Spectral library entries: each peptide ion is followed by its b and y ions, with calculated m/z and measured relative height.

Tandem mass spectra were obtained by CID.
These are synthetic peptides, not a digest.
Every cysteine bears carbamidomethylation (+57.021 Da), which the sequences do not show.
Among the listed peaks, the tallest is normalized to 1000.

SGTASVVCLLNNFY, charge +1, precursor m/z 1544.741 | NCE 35
602.314;154 [b7]
670.320;77 [y5]
762.345;308 [b8]
783.404;154 [y6]
875.429;308 [b9]
943.434;692 [y7]
988.513;539 [b10]
1042.503;231 [y8]
1102.556;769 [b11]
1216.599;692 [b12]
1228.603;77 [y10]
1363.667;1000 [b13]

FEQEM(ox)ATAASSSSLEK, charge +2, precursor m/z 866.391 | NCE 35
276.155;30 [y2]
277.118;50 [b2]
389.239;70 [y3]
405.177;120 [b3]
476.271;120 [y4]
534.219;100 [b4]
563.304;180 [y5]
599.785;10 [y12²⁺]
650.336;380 [y6]
664.306;40 [y13²⁺]
681.255;160 [b5]
728.335;440 [y14²⁺]
737.368;940 [y7]
752.292;230 [b6]
792.857;30 [y15²⁺]
808.405;1000 [y8]
853.340;100 [b7]
879.442;680 [y9]
924.377;260 [b8]
980.490;740 [y10]
995.414;330 [b9]
1051.527;550 [y11]
1082.446;110 [b10]
1169.478;40 [b11]
1198.562;310 [y12]
1256.510;30 [b12]
1327.605;240 [y13]
1343.542;10 [b13]
1455.663;50 [y14]
1456.626;60 [b14]
1585.669;60 [b15]

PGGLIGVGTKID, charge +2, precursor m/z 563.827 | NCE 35
212.103;130 [b3]
247.129;80 [y2]
316.684;20 [y6²⁺]
325.187;440 [b4]
345.195;20 [y7²⁺]
375.224;80 [y3]
401.737;50 [y8²⁺]
438.271;490 [b5]
440.766;130 [b10²⁺]
458.279;30 [y9²⁺]
476.271;100 [y4]
495.293;130 [b6]
497.308;1000 [b11²⁺]
515.301;50 [y11²⁺]
533.293;780 [y5]
594.361;400 [b7]
632.361;150 [y6]
651.382;90 [b8]
689.383;830 [y7]
752.430;100 [b9]
802.467;360 [y8]
880.525;380 [b10]
915.551;50 [y9]
972.572;60 [y10]
993.609;30 [b11]
1029.594;80 [y11]

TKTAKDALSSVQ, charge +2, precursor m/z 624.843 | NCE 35
230.150;149 [b2]
246.145;122 [y2]
323.182;14 [b6²⁺]
331.198;54 [b3]
333.177;95 [y3]
358.701;149 [b7²⁺]
402.235;108 [b4]
415.243;27 [b8²⁺]
420.209;189 [y4]
424.230;27 [y8²⁺]
458.759;81 [b9²⁺]
459.748;68 [y9²⁺]
502.275;122 [b10²⁺]
510.272;68 [y10²⁺]
530.330;189 [b5]
533.293;270 [y5]
551.809;933 [b11²⁺]
574.320;135 [y11²⁺]
604.330;257 [y6]
645.357;203 [b6]
716.394;203 [b7]
719.357;68 [y7]
829.478;635 [b8]
847.452;108 [y8]
916.510;270 [b9]
918.489;162 [y9]
1003.542;216 [b10]
1019.537;541 [y10]
1102.610;1000 [b11]

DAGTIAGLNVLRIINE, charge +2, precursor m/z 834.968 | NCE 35
262.103;160 [y2]
345.140;10 [b4]
375.187;70 [y3]
458.225;30 [b5]
488.271;110 [y4]
529.262;40 [b6]
586.283;20 [b7]
591.336;1000 [b12²⁺]
644.373;290 [y5]
647.878;520 [b13²⁺]
662.901;10 [y12²⁺]
699.367;60 [b8]
704.420;720 [b14²⁺]
713.425;50 [y13²⁺]
741.936;10 [y14²⁺]
757.457;120 [y6]
761.441;220 [b15²⁺]
777.454;30 [y15²⁺]
813.410;30 [b9]
856.525;40 [y7]
912.479;80 [b10]
970.568;130 [y8]
1025.563;160 [b11]
1083.652;30 [y9]
1140.674;130 [y10]
1181.664;390 [b12]
1211.711;90 [y11]
1294.748;340 [b13]
1324.795;10 [y12]
1407.832;700 [b14]

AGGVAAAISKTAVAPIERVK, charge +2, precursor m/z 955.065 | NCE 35
285.156;20 [b4]
356.193;50 [b5]
402.282;80 [y3]
427.230;110 [b6]
498.267;220 [b7]
499.785;30 [b12²⁺]
531.325;30 [y4]
542.330;10 [y10²⁺]
611.351;200 [b8]
644.409;20 [y5]
649.893;30 [y12²⁺]
698.383;80 [b9]
706.435;40 [y13²⁺]
741.462;820 [y6]
741.954;210 [y14²⁺]
777.472;100 [y15²⁺]
812.499;830 [y7]
812.991;280 [y16²⁺]
826.478;70 [b10]
832.478;160 [b18²⁺]
862.525;30 [y17²⁺]
882.012;200 [b19²⁺]
891.036;960 [y18²⁺]
911.567;400 [y8]
919.547;40 [y19²⁺]
927.526;220 [b11]
982.604;430 [y9]
998.563;130 [b12]
1083.652;970 [y10]
1097.631;260 [b13]
1168.668;250 [b14]
1211.747;360 [y11]
1265.721;30 [b15]
1298.779;1000 [y12]
1378.805;30 [b16]
1411.863;340 [y13]
1482.900;210 [y14]
1507.848;40 [b17]
1553.937;100 [y15]
1624.974;50 [y16]

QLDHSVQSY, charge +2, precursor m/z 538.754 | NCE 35
182.081;289 [y1]
242.150;12 [b2]
269.113;892 [y2]
360.669;12 [y6²⁺]
397.172;181 [y3]
404.701;145 [b7²⁺]
448.217;482 [b8²⁺]
494.236;36 [b4]
581.268;36 [b5]
583.272;12 [y5]
680.336;265 [b6]
720.331;12 [y6]
808.395;1000 [b7]
835.358;48 [y7]
895.427;193 [b8]

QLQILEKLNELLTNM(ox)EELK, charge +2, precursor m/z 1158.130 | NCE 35
370.208;45 [b3]
389.239;91 [y3]
483.293;91 [b4]
518.282;91 [y4]
596.377;91 [b5]
665.317;182 [y5]
718.430;136 [b12²⁺]
725.419;136 [b6]
779.360;409 [y6]
795.924;91 [y13²⁺]
853.514;91 [b7]
860.445;45 [y14²⁺]
880.408;1000 [y7]
899.493;45 [b15²⁺]
916.987;91 [y15²⁺]
964.014;45 [b16²⁺]
966.598;409 [b8]
973.529;182 [y16²⁺]
993.492;818 [y8]
1028.535;318 [b17²⁺]
1037.559;227 [y17²⁺]
1080.641;182 [b9]
1085.077;182 [b18²⁺]
1094.101;273 [y18²⁺]
1106.576;591 [y9]
1209.684;227 [b10]
1235.619;273 [y10]
1322.768;227 [b11]
1349.662;727 [y11]
1435.852;318 [b12]
1462.746;636 [y12]
1536.900;91 [b13]
1590.841;409 [y13]
1650.943;45 [b14]
1719.883;227 [y14]
1832.967;91 [y15]

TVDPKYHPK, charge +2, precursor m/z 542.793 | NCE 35
201.123;260 [b2]
244.166;420 [y2]
316.150;610 [b3]
381.224;60 [y3]
385.221;880 [y6²⁺]
413.203;20 [b4]
421.214;50 [b7²⁺]
442.735;420 [y7²⁺]
469.740;90 [b8²⁺]
492.269;60 [y8²⁺]
672.383;20 [y5]
704.361;60 [b6]
769.436;1000 [y6]
841.420;940 [b7]
884.462;280 [y7]
938.473;20 [b8]